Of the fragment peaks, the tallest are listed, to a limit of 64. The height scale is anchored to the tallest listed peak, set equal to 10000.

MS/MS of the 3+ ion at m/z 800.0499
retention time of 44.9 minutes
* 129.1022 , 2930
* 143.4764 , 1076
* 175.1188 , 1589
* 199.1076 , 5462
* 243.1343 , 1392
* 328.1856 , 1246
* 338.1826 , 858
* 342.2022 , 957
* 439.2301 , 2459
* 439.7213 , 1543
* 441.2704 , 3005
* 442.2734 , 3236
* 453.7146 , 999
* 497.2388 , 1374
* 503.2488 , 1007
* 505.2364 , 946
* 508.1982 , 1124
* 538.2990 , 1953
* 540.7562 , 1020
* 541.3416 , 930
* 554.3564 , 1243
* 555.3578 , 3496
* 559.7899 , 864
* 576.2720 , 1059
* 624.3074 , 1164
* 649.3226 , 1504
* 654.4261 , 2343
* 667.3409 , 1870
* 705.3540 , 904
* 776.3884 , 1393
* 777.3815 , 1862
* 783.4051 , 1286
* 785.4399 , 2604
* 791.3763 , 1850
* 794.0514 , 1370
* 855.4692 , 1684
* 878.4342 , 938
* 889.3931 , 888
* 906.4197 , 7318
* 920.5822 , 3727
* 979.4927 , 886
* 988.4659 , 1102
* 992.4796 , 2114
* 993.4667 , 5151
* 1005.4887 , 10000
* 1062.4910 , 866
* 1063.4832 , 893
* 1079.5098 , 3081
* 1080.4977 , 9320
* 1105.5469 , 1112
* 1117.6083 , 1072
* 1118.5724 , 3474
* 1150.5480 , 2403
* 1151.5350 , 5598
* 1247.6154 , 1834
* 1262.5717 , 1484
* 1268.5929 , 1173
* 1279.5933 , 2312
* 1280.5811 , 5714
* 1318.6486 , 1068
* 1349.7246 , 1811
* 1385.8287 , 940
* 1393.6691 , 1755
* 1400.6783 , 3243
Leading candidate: KYELDQEVIEASN[Ammonia-loss]TQEVTYR, probability 0.60; KYELDQEVIEASNTQ[Ammonia-loss]EVTYR, probability 0.15
The peaks do not settle the modification site.
Observed mass: 2397.128 Da
Annotated peaks (best match): b8+ (1005.4887), y9+ (1080.4977), b7+ (906.4197), y11+ (1280.5811), y10+ (1151.5350), y8+ (993.4667), b9+ (1118.5724), y3+ (439.2301), y4+ (538.2990), y5+ (667.3409), b6+ (777.3815), b10+ (1247.6154), y12+ (1393.6691), y1+ (175.1188), y7-H2O++ (439.7213), b5+ (649.3226), y11-H2O+ (1262.5717), int(EL) (243.1343), y8++ (497.2388), parent-H2O+++ (794.0514), b10++ (624.3074), b8-NH3+ (988.4659), b11+ (1318.6486), y10++ (576.2720), y9++ (540.7562), b8++ (503.2488), b7++ (453.7146), int(EVI) (342.2022), y7-H2O+ (878.4342), y9-NH3+ (1063.4832), b7-NH3+ (889.3931), y9-H2O+ (1062.4910), b9++ (559.7899), y2+ (338.1826)

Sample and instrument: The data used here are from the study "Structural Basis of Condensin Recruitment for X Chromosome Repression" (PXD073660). In terms of species, the sample is from Caenorhabditis elegans. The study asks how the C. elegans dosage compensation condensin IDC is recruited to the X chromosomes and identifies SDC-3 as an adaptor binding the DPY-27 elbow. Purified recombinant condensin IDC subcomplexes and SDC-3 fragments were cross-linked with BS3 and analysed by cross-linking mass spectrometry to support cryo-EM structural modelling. Recorded for this sample: treatment: BS3 cross-linking; dose: 0.5 mM BS3; extract: in-gel trypsin digest of cross-linked bands. Protease: trypsin. The peptides were measured on Orbitrap Ascend.